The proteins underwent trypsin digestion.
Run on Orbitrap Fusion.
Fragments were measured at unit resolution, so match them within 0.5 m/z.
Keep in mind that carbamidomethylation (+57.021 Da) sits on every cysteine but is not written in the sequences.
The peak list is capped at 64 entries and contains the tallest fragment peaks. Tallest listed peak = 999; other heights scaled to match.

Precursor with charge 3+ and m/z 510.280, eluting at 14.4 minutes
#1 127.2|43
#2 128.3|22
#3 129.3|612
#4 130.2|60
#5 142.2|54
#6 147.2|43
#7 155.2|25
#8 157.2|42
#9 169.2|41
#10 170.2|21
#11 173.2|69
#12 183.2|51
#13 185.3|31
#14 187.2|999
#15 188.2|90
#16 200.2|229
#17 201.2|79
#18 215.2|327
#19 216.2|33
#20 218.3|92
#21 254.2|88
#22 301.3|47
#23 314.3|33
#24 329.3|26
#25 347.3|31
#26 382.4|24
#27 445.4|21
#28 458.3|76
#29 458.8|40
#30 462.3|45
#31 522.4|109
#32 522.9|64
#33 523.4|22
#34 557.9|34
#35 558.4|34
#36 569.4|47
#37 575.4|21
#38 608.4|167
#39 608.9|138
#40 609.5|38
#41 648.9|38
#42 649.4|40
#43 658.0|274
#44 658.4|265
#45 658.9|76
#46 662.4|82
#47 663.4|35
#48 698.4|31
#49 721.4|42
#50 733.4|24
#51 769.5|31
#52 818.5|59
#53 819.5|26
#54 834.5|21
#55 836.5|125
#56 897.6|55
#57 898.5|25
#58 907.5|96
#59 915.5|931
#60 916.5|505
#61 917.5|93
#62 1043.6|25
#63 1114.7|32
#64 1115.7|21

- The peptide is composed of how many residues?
  15 residues long.

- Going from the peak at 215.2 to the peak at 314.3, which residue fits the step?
  Observed 99.1, residue mass 99.1, matched to valine (V).

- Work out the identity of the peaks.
  147.2  y1 +K
218.3  y2 +A
462.3  y4 +DE
575.4  y5 +L
662.4  y6 +S
818.5  y8 +GV
915.5  y9 +P
1043.6  y10 +K
522.4  y10(2+)
1114.7  y11 +A
557.9  y11(2+)
608.4  y12(2+) +T
658.0  y13(2+) +V
215.2  b2 +DV
314.3  b3 +V
129.3  y1-18
200.2  y2-18
329.3  y3-18
897.6  y9-18
187.2  a2
663.4  y6 13C
819.5  y8 13C
916.5  y9 13C
1115.7  y11 13C

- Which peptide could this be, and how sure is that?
  1) DVVTAKPGVSLDEAK [99%]

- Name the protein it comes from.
  Inosine-5'-monophosphate dehydrogenase (guaB, A9A5Y7), residues 154 to 168.

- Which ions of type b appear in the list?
  b2 and b3.

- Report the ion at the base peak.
  m/z 187.2 = a2; the first 2 residues (DV), charge 1+, minus CO.

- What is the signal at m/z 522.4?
  The ion observed at m/z 522.4 is y10(2+). It represents the last 10 residues (KPGVSLDEAK), charge 2+.